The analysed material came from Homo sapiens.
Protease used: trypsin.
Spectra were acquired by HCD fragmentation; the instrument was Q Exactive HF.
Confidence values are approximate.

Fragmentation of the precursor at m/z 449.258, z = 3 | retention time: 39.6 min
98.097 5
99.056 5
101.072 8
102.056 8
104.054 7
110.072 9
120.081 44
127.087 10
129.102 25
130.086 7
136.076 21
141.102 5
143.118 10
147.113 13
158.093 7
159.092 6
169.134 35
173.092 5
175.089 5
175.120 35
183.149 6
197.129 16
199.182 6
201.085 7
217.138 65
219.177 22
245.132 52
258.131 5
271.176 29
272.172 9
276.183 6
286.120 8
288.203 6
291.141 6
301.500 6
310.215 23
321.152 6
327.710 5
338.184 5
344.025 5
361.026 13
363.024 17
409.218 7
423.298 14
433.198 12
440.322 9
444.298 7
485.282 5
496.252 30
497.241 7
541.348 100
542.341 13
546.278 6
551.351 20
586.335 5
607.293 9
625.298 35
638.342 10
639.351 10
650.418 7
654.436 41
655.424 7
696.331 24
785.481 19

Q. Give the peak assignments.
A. immonium Q = 101.07, immonium E = 102.06, immonium Y = 136.08, y1-NH3 = 158.09, a2 = 169.13, y1 = 175.12, b2 = 197.13, b3 = 310.22, y2-NH3 = 321.15, y2 = 338.18, y3 = 409.22, b4 = 423.30, y4 = 496.25, b5 = 551.35, y5-H2O = 607.29, y5 = 625.30, b6 = 650.42, y6 = 696.33

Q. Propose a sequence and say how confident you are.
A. PVLLQVAESAYR
Confidence: 0.99

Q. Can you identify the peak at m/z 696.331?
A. The peak at m/z 696.331 is y6: the last 6 residues (AESAYR), charge 1+.

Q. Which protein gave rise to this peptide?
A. Electrogenic aspartate/glutamate antiporter SLC25A13, mitochondrial (SLC25A13, Q9UJS0), residues 320 to 331.

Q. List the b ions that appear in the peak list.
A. b2, b3, b4, b5 and b6.